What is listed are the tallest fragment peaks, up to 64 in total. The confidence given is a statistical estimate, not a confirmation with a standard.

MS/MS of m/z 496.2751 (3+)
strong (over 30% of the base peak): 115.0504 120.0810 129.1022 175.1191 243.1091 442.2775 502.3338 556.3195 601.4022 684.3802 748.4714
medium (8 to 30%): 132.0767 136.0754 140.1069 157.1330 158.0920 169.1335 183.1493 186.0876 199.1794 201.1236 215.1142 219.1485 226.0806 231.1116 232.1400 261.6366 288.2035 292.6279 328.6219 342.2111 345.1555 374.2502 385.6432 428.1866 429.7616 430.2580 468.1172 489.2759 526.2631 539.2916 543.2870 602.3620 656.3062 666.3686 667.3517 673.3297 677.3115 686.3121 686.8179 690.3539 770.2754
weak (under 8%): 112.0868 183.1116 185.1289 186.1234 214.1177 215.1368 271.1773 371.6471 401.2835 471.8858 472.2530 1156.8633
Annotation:
y1 175.1191
imm F 120.0810
y4 442.2775
y6 684.3802
y5 556.3195
b6 690.3539
b5 543.2870
y6-NH3 667.3517
y2 232.1400
b5-NH3 526.2631
b6-NH3 673.3297
y2-NH3 215.1142
y1-NH3 158.0920
y5-NH3 539.2916
b3 342.2111
imm R-NH3 112.0868
Leading candidate: KNVSNFLQNPLGR
Match probability: 0.99
Competing matches: nothing close
Modifications: none | Chemical formula: C65H107N21O19 | Theoretical neutral mass: 1485.8052 Da | Error: -1.2 ppm | Share of listed intensity explained: 37% | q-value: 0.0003 | Residues whose order the peaks leave open: K1-V3, S4-N5, P10-L11

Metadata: The digestion used trypsin. These are HCD spectra acquired on Q Exactive.